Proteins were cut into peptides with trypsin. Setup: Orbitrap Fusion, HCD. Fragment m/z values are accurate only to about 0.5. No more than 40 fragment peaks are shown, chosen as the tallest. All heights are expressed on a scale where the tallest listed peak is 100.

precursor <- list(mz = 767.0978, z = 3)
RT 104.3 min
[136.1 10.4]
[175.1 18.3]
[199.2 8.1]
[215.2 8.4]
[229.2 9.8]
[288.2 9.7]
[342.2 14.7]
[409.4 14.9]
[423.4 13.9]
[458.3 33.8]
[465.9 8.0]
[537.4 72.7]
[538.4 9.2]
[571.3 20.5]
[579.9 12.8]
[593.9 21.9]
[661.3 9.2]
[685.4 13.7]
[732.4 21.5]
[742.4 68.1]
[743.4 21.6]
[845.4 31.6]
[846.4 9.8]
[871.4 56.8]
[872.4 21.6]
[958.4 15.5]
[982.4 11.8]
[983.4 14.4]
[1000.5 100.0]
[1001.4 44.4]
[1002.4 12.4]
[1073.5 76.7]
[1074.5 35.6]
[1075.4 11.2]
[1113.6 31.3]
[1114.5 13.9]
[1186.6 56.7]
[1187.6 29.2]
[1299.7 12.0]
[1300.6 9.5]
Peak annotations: y1 at 175.1 | y2 at 288.2 | b8++ at 423.4 | y4 at 458.3 | b10++ at 537.4 | y5 at 571.3 | b11++ at 593.9 | b6 at 661.3 | y6 at 685.4 | b7 at 732.4 | y7 at 742.4 | y7 isotope at 743.4 | b8 at 845.4 | b8 isotope at 846.4 | y8 at 871.4 | y8 isotope at 872.4 | b9 at 958.4 | y9-H2O at 982.4 | y9-NH3 or y18++ at 983.4 | y9 at 1000.5 | y9 isotope at 1001.4 | b10 at 1073.5 | b10 isotope at 1074.5 | y10 at 1113.6 | y10 isotope at 1114.5 | b11 at 1186.6 | b11 isotope at 1187.6 | b12 at 1299.7 | b12 isotope at 1300.6
Suggested sequence: YGNRGLALLDLIEEGNLGLIR
Confidence in the match: confident, 99%
PTMs: none | Calculated mass: 2298.2696 Da | Backbone bonds with an ion: 14 of 20